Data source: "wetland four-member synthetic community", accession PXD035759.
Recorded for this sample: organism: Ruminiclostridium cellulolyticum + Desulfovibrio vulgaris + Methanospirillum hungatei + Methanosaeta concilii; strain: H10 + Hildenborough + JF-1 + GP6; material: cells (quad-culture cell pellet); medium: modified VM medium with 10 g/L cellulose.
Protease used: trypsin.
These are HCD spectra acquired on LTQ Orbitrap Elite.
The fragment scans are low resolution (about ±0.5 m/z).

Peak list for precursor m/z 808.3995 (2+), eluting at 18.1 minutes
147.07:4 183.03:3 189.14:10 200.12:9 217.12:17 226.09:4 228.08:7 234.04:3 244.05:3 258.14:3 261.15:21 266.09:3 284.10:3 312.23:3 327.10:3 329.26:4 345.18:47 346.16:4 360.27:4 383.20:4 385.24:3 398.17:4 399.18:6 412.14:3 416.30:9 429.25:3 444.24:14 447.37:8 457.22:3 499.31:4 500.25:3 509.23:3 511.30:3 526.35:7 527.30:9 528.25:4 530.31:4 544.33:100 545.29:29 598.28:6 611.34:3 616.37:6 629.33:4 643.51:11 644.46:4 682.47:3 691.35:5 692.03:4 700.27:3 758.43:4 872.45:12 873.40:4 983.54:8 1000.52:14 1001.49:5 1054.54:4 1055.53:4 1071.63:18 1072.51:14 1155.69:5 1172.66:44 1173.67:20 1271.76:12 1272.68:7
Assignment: SEQVTAQNDVPSVNK (0.99)
Chemical formula: C66H110N20O27 | Precursor error: -0.3 ppm | Cleavages seen: 13 of 14 | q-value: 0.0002 | Residues the ladder does not order: S1-E2
Peaks accounted for:
  147.07 y1
  189.14 a2
  200.12 b2-NH3
  217.12 b2
  261.15 y2
  327.10 b3-H2O
  345.18 b3
  360.27 y3
  416.30 a4
  429.25 y4-H2O
  444.24 b4
  447.37 y4
  526.35 y5-H2O
  527.30 b5-H2O or y5-NH3
  544.33 y5
  545.29 b5
  598.28 b6-H2O
  616.37 b6
  643.51 y6
  644.46 y6+i
  758.43 y7
  872.45 y8
  873.40 y8+i
  983.54 y9-NH3
  1000.52 y9
  1001.49 y9+i
  1055.53 b10-NH3
  1071.63 y10
  1155.69 y11-NH3
  1172.66 y11
  1173.67 y11+i
  1271.76 y12
  1272.68 y12+i